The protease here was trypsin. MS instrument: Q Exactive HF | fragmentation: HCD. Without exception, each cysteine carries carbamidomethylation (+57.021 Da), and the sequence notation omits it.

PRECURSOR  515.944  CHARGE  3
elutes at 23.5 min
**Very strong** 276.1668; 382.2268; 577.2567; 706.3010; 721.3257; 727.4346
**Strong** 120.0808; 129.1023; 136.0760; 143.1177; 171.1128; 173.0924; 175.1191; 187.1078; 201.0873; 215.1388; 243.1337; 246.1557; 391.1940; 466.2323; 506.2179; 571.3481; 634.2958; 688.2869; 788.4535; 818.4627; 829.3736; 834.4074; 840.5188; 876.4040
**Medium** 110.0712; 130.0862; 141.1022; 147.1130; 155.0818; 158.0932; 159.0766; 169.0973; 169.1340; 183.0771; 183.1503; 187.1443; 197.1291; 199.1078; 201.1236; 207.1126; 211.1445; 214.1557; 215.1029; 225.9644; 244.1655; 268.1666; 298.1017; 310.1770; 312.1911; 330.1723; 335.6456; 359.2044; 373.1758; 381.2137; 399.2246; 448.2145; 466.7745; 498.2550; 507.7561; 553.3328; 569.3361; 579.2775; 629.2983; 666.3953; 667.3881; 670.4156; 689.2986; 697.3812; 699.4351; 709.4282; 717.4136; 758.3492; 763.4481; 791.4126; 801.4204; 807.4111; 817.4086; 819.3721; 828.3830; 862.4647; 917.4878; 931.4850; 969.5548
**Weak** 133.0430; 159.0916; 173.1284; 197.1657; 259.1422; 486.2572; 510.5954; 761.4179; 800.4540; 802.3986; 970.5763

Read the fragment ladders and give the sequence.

The precursor at m/z 515.944 with charge 3+ has a neutral mass of 1544.810 Da.

y ions: C-terminus first, starting mass water plus a proton (19.018):
y1 175.1191: +156.1013 = R
y2 276.1668: +101.0477 = T
y3 391.1940: +115.0272 = D
y4 506.2179: +115.0239 = D
y5 577.2567: +71.0388 = A
y6 706.3010: +129.0443 = E
y8 876.4040: +170.1030 = a gap consistent with A + V, or G + L/I
What remains between the final y ion and the whole peptide (MH+)? 669.41 = an unassigned stretch

The b series goes from the N-terminus, and its starting value is a proton (1.007):
b? 571.3481: +570.3408 = an unassigned stretch
b? 670.4156: +99.0675 = V
b? 727.4346: +57.0190 = G
b? 840.5188: +113.0842 = L/I
b? 969.5548: +129.0360 = E

These singly charged ions give only part of the sequence: [gap 570.3408]VGLEADDTR. Read L as L or I.

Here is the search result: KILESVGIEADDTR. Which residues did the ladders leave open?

The gap of 570.3408 is KILES, calculated 570.338.
The peptide's calculated mass is 1544.805 Da.

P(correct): 0.99
Identified fragments: 158.0932 [y1-NH3] | 169.1340 [b3-H2O^2] | 175.1191 [y1] | 259.1422 [y2-NH3] | 276.1668 [y2] | 391.1940 [y3] | 506.2179 [y4] | 553.3328 [b5-H2O] | 571.3481 [b5] | 577.2567 [y5] | 670.4156 [b6] | 688.2869 [y6-H2O] | 699.4351 [a7] | 706.3010 [y6] | 709.4282 [b7-H2O] | 727.4346 [b7] | 840.5188 [b8] | 876.4040 [y8] | 969.5548 [b9]
Likely co-fragmented peptide: TPLSWSDAR [z=2] - 199.1078 [b2] | 246.1557 [y2] | 312.1911 [b3] | 399.2246 [b4] | 448.2145 [y4] | 634.2958 [y5] | 721.3257 [y6] | 834.4074 [y7]